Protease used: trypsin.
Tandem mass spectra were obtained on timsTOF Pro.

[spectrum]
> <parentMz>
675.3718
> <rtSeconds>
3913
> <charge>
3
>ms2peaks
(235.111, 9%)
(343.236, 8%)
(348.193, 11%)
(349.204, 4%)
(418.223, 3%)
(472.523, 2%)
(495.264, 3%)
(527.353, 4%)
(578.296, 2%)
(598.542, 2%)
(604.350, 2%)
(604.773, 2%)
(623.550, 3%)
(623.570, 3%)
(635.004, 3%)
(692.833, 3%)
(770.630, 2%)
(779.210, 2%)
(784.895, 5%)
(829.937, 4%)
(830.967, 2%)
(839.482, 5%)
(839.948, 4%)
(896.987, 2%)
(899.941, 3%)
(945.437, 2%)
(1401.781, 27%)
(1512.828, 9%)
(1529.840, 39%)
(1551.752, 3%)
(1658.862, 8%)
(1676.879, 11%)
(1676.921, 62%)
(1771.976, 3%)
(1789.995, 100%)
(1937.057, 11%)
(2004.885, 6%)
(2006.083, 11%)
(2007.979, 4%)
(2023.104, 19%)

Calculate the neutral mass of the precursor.
A neutral mass of 2023.094 Da follows from (m/z − 1.00728) × 3.

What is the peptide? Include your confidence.
SFLFQSFRENQLAIPVK (confident)

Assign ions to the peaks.
235.111 → b_2
343.236 → y_3
348.193 → b_3
495.264 → b_4
527.353 → y_5
692.833 → b_11++
784.895 → b_13++
1401.781 → y_12
1512.828 → y_13-NH3
1529.840 → y_13
1551.752 → b_13-NH3
1676.921 → y_14
1771.976 → y_15-H2O
1789.995 → y_15
1937.057 → y_16

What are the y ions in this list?
y3, y5, y12, y13, y14, y15 and y16.

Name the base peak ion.
At m/z 1789.995: y_15, corresponding to the last 15 residues (LFQSFRENQLAIPVK), charge 1+.

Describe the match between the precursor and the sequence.
From the calculated m/z, 675.3703, an error of +2.2 ppm follows.

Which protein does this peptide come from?
Ankyrin-1 (ANK1, A0AAA9SPF9), residues 1344 to 1360.